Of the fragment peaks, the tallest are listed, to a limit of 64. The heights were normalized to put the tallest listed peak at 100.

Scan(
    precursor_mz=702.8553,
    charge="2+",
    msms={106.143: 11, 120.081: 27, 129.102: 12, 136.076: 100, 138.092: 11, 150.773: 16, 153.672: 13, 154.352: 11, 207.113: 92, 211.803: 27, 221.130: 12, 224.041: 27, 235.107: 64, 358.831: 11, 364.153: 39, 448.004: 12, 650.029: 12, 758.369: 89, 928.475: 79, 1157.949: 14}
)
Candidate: AYEIGLPDEELR 90%
Modifications: none; Formula: C62H97N15O22; Calculated mass: 1403.6933 Da; Intensity explained: 68%; Backbone bonds with an ion: 4 of 11
Labelled peaks: 136.076 (immonium Y), 207.113 (a2), 235.107 (b2), 364.153 (b3), 758.369 (y6), 928.475 (y8)

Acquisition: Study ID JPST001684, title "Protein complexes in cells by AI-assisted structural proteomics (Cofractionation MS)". Species sampled: Bacillus subtilis subsp. subtilis str. 168. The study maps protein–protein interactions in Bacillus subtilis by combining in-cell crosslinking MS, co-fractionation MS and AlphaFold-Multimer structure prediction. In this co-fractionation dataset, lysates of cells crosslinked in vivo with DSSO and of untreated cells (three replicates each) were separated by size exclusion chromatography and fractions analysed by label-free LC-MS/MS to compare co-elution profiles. Sample conditions: strain: 168. Digestion of the proteins employed trypsin. Source instrument: Q Exactive.